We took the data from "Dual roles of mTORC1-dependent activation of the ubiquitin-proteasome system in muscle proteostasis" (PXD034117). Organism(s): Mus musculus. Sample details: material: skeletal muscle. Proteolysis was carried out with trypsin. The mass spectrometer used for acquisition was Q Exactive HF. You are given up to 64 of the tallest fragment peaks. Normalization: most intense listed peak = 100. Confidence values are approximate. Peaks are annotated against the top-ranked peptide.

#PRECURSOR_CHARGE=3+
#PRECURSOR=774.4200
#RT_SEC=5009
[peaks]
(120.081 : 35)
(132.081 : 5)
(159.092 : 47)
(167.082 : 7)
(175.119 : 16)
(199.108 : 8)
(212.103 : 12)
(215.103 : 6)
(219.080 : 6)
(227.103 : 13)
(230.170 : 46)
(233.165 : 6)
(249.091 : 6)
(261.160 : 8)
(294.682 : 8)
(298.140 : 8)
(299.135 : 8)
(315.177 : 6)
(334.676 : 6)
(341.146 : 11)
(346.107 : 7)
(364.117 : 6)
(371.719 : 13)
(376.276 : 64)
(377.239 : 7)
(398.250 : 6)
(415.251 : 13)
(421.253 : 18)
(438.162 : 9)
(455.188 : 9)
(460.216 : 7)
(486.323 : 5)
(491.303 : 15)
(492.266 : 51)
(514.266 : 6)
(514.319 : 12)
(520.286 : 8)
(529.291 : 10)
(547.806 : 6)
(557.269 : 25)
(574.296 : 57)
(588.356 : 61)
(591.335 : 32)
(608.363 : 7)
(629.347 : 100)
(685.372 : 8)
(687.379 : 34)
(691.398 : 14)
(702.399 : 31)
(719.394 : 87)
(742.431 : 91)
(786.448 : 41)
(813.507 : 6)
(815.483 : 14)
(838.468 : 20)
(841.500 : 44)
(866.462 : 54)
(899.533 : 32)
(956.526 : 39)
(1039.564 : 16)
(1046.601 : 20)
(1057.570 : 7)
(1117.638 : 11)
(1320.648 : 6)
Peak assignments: 175.119 (y1), 574.296 (y5), 687.379 (y6), 786.448 (y7), 899.533 (y8), 1046.601 (y9), 1117.638 (y10), 415.251 (b2), 514.319 (b3), 629.347 (b4), 742.431 (b5), 841.500 (b6), 956.526 (b7), 1057.570 (b8), 460.216 (y4-17), 557.269 (y5-17), 1039.564 (b8-18), 486.323 (a3), 813.507 (a6), 212.103 (internal PN), 215.103 (internal VD), 219.080 (internal M[Oxidation]A), 233.165 (internal FL-28), 249.091 (internal TM[Oxidation]), 261.160 (internal FL), 299.135 (internal PNS), 346.107 (internal DTM[Oxidation]-18), 364.117 (internal DTM[Oxidation]), 120.081 (imm F), 230.170 (whole tag)
Match: [TMT6plex]-GQVDLVDTM[Oxidation]AFLVIPNSTR (very high, 99%)
Mods: a TMT 6/10/11-plex tag on the N-terminus and oxidation on M9
Molecular formula: C99[13C]4H170N25[15N]O32S
Calculated monoisotopic mass: 2320.2300 Da
Mass error: +3.5 ppm
Explained intensity: 52%
Bonds covered: 14 of 18
Protein: Titin (Ttn, A2ASS6)
Protein positions: 20441-20459
Observed mass: 2320.238 Da